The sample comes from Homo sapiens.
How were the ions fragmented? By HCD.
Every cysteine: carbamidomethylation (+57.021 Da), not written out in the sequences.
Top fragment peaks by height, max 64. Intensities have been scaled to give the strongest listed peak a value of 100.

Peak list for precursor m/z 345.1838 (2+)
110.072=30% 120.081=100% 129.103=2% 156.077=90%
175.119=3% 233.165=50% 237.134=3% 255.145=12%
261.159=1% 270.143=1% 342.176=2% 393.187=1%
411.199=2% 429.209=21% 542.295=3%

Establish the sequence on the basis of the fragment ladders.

A precursor at m/z 345.1838 with charge 2+ means a neutral mass of 688.353 Da.

y-ion series, C-terminus onward, starting at 19.018 (water plus a proton):
y1 156.077: +137.059 = H
y2 255.145: +99.068 = V
y3 342.176: +87.031 = S
y4 429.209: +87.033 = S
y5 542.295: +113.086 = L/I
From the last y ion up to MH+: 147.07 = F

The peptide comes out as FISSVH, calculated mass 688.354 Da. Caveat: nothing in these steps tells L from I.

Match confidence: firm
Assignments: 110.072 -> immonium H | 120.081 -> immonium F | 156.077 -> y1 | 233.165 -> a2 | 237.134 -> y2-H2O | 255.145 -> y2 | 261.159 -> b2 | 342.176 -> y3 | 411.199 -> y4-H2O | 429.209 -> y4 | 542.295 -> y5